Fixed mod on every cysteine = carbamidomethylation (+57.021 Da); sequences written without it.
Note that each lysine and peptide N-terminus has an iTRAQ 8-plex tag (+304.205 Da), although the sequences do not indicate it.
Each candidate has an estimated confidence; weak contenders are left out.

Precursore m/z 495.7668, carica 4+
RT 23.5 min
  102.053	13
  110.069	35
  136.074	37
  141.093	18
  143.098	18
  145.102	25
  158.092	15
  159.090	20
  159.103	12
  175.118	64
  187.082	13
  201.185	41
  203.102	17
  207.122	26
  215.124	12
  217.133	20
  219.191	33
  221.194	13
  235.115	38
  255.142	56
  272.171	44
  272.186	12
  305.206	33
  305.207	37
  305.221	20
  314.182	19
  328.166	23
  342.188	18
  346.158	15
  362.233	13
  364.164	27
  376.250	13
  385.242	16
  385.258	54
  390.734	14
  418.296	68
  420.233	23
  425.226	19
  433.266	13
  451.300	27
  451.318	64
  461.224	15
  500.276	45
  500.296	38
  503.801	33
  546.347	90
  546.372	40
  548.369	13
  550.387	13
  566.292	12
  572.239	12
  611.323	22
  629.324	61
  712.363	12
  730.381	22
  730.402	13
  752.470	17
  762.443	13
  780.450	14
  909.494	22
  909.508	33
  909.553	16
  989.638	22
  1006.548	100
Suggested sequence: IQPHEPPFTEDLPR (99%)
PTMs: only the fixed ones
Elemental formula: C83[13C]7H138N23[15N]O26
Matched intensity: 42%
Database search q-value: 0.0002
Protein: PRISE-like Rossmann-fold domain-containing protein (Ahy_B05g075966, A0A444Z2C3)
Species: Arachis hypogaea
Marked peaks:
1006.548 b(6)
546.347 b(2)
418.296 b(1)
175.118 y(1)
629.324 y(5)
255.142 y(2)-NH3
385.258 y(3)
500.276 y(4)
272.171 y(2)
110.069 imm H
909.508 b(5)
611.323 y(5)-H2O
730.381 y(6)
158.092 y(1)-NH3
390.734 b(4)++
762.443 b(4)-H2O
712.363 y(6)-H2O

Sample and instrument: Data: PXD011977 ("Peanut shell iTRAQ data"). Sample source (organism): Arachis hypogaea. The peptides come from proteins digested with trypsin. Spectrometer: TripleTOF 5600.